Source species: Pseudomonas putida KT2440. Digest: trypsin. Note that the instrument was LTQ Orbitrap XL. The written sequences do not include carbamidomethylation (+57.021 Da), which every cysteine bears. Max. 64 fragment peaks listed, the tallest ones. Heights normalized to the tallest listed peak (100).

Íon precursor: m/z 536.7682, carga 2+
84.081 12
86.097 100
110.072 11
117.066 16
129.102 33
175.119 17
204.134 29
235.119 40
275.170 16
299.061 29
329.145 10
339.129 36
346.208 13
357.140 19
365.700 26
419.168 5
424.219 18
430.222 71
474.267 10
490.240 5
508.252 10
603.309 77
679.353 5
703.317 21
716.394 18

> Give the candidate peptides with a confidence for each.
* [-17.0265]-QTGSIEQAAGK, secure, 99%

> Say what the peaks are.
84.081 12 Imm-K-17
86.097 100 Imm-L/I
110.072 11 ?
117.066 16 ?
129.102 33 y1-18
175.119 17 ?
204.134 29 y2
235.119 40 ?
275.170 16 y3
299.061 29 ?
329.145 10 a4
339.129 36 b4-18
346.208 13 y4
357.140 19 b4
365.700 26 ?
419.168 5 ?
424.219 18 ?
430.222 71 ?
474.267 10 y5
490.240 5 ?
508.252 10 ?
603.309 77 y6
679.353 5 ?
703.317 21 ?
716.394 18 y7

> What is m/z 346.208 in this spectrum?
The peak at m/z 346.208 is the ion y4, which here means the last 4 residues (AAGK), charge 1+.